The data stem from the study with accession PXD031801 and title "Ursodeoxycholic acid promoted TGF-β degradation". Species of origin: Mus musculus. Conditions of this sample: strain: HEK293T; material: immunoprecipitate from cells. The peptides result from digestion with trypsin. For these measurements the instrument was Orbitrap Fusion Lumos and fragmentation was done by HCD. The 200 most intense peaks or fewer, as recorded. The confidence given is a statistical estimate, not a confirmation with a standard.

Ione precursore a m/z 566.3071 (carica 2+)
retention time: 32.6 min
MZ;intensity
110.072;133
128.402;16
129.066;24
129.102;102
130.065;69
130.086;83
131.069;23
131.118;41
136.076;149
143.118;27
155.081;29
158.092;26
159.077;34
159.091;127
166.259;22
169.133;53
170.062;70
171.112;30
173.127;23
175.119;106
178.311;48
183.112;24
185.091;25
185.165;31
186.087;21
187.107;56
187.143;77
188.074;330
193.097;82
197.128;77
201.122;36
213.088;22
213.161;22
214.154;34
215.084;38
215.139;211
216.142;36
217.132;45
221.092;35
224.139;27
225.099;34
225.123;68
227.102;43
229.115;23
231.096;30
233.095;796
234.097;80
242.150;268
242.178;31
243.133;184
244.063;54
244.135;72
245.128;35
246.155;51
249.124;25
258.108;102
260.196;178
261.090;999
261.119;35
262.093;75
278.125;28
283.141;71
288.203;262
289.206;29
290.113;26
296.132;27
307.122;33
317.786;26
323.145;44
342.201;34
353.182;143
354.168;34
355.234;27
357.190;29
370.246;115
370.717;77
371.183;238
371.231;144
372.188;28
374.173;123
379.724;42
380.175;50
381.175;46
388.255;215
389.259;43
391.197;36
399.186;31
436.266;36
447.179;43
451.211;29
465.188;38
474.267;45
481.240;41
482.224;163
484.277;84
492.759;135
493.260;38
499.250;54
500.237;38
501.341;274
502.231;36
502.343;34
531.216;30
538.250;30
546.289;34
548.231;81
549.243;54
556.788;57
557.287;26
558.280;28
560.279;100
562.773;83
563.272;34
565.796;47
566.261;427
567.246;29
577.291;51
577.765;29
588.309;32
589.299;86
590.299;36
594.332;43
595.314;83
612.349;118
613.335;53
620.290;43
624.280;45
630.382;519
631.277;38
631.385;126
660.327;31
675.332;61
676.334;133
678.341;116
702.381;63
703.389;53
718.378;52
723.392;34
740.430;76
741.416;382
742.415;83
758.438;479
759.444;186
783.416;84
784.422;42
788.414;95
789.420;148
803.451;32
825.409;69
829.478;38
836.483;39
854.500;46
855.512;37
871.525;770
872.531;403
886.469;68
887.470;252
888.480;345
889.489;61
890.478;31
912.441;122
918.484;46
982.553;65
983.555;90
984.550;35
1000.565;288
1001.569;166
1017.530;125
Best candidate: MELQEIQLK
P(correct): 0.50
Could also be: MEIQEIQLK (confidence 0.50)
Fragment assignments under the best match:
| m/z | ion |
|---|---|
| 260.196 | y2 |
| 388.255 | y3 |
| 501.341 | y4 |
| 630.382 | y5 |
| 758.438 | y6 |
| 379.724 | y6(2+) |
| 871.525 | y7 |
| 436.266 | y7(2+) |
| 1000.565 | y8 |
| 261.090 | b2 |
| 374.173 | b3 |
| 502.231 | b4 |
| 631.277 | b5 |
| 129.102 | y1-H2O |
| 130.086 | y1-NH3 |
| 370.246 | y3-H2O |
| 371.231 | y3-NH3 |
| 740.430 | y6-H2O |
| 741.416 | y6-NH3 |
| 370.717 | y6-H2O(2+) |
| 854.500 | y7-NH3 |
| 982.553 | y8-H2O |
| 233.095 | a2 |
| 214.154 | internal-LQ-CO |
| 242.150 | internal-LQ |
| 258.108 | internal-QE |
| 355.234 | internal-IQL |
| 484.277 | internal-LQEI |
| 499.250 | internal-QEIQ |
| 500.237 | internal-ELQE |
| 234.097 | a2 M+1 |
| 262.093 | b2 M+1 |
| 389.259 | y3 M+1 |
| 502.343 | y4 M+1 |
| 631.385 | y5 M+1 |
| 742.415 | y6-NH3 M+1 |
| 759.444 | y6 M+1 |
| 872.531 | y7 M+1 |
| 1001.569 | y8 M+1 |
Probable second peptide in the scan: IEVLEEELR, charge 2, m/z 565.31; its peaks: y1 175.119, b2 243.133, y2 288.203, b3 342.201, y4 546.289, y5 675.332, y6 788.414